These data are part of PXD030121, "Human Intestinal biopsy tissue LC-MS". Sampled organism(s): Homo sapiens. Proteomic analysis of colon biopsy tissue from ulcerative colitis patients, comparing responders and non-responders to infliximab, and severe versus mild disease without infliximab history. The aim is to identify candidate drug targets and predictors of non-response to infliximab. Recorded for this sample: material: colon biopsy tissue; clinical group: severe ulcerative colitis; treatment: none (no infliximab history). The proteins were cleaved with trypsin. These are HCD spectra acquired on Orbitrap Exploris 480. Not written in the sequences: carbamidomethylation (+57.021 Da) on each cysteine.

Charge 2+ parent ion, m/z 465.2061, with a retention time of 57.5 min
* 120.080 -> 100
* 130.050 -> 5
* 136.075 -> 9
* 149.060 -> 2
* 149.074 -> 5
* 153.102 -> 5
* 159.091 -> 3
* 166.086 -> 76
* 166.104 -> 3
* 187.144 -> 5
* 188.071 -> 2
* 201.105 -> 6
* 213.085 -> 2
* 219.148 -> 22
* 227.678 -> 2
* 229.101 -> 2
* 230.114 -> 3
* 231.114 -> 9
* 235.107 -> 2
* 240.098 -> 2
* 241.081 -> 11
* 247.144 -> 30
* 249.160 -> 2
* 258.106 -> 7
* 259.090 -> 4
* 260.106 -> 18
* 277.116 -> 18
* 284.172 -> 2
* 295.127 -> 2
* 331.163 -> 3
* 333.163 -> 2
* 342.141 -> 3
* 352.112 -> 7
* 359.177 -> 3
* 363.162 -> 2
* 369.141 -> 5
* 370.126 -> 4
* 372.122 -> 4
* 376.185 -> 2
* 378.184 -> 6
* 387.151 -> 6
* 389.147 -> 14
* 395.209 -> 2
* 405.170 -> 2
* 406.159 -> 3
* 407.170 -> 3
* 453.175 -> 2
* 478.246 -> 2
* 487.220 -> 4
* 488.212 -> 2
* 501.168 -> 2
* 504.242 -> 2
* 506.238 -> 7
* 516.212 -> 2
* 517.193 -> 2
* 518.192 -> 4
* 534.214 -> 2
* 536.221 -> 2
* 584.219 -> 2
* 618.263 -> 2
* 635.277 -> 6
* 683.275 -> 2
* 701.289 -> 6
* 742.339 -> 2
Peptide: FVMQEEF
How sure: highly likely
Close rivals: none found
Mods: none | Molecular formula: C43H60N8O13S | Monoisotopic mass: 928.4001 Da | Precursor mass error: -2.6 ppm | Cleavages seen: 5 of 6 | Protein: Protein disulfide-isomerase A3 (PDIA3, P30101) | Protein positions: 336-342 | Species: Homo sapiens | Precursor neutral mass: 928.398 Da | Order not shown by the fragments: F1-V2
Fragment annotation:
* 120.080 -> 100 immonium F
* 130.050 -> 5 ?
* 136.075 -> 9 ?
* 149.060 -> 2 ?
* 149.074 -> 5 ?
* 153.102 -> 5 ?
* 159.091 -> 3 ?
* 166.086 -> 76 y1
* 166.104 -> 3 ?
* 187.144 -> 5 ?
* 188.071 -> 2 ?
* 201.105 -> 6 ?
* 213.085 -> 2 ?
* 219.148 -> 22 a2
* 227.678 -> 2 ?
* 229.101 -> 2 ?
* 230.114 -> 3 internal QE-CO
* 231.114 -> 9 internal VM
* 235.107 -> 2 ?
* 240.098 -> 2 internal QE-H2O
* 241.081 -> 11 internal EE-H2O
* 247.144 -> 30 b2
* 249.160 -> 2 ?
* 258.106 -> 7 internal QE
* 259.090 -> 4 internal EE
* 260.106 -> 18 internal MQ
* 277.116 -> 18 y2-H2O
* 284.172 -> 2 ?
* 295.127 -> 2 y2
* 331.163 -> 3 ?
* 333.163 -> 2 ?
* 342.141 -> 3 ?
* 352.112 -> 7 ?
* 359.177 -> 3 ?
* 363.162 -> 2 ?
* 369.141 -> 5 internal QEE-H2O
* 370.126 -> 4 ?
* 372.122 -> 4 ?
* 376.185 -> 2 ?
* 378.184 -> 6 b3
* 387.151 -> 6 internal QEE
* 389.147 -> 14 internal MQE
* 395.209 -> 2 ?
* 405.170 -> 2 ?
* 406.159 -> 3 y3-H2O
* 407.170 -> 3 ?
* 453.175 -> 2 ?
* 478.246 -> 2 a4
* 487.220 -> 4 ?
* 488.212 -> 2 internal VMQE
* 501.168 -> 2 ?
* 504.242 -> 2 ?
* 506.238 -> 7 b4
* 516.212 -> 2 ?
* 517.193 -> 2 ?
* 518.192 -> 4 internal MQEE
* 534.214 -> 2 y4-H2O
* 536.221 -> 2 ?
* 584.219 -> 2 ?
* 618.263 -> 2 b5-NH3
* 635.277 -> 6 b5
* 683.275 -> 2 y5
* 701.289 -> 6 ?
* 742.339 -> 2 ?